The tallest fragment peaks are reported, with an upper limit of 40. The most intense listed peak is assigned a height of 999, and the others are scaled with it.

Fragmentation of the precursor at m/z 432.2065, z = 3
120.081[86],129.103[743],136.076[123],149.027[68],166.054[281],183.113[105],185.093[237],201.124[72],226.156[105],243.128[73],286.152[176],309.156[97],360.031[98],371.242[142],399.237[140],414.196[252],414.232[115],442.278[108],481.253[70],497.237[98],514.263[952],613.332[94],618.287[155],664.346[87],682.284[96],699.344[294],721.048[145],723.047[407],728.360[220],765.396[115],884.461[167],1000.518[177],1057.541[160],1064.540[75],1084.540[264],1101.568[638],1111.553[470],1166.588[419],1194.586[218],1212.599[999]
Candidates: {"REIDVDRSGTM[+15.9949]": "99%"}
Mods: oxidation on M11
Precursor mass error: -0.5 ppm
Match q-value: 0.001
Source protein: Calpain-2 catalytic subunit (CAPN2, P17655)
Position in protein: 612-622
Identified fragments:
166.054	y1
286.152	b2
371.242	a3
399.237	b3
497.237	b4-NH3
514.263	b4
613.332	b5
618.287	y6-CH4SO
682.284	y6
728.360	b6
884.461	b7
1111.553	b10-H2O

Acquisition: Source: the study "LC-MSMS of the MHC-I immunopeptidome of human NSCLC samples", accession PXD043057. Origin (species): Homo sapiens. Conditions of this sample: material: lung tumor tissue; clinical group: non-small cell lung carcinoma; extract: MHC class I immunoprecipitation (W6/32), eluted peptides. The samples were not digested with a protease. The peptides were measured on orbitrap.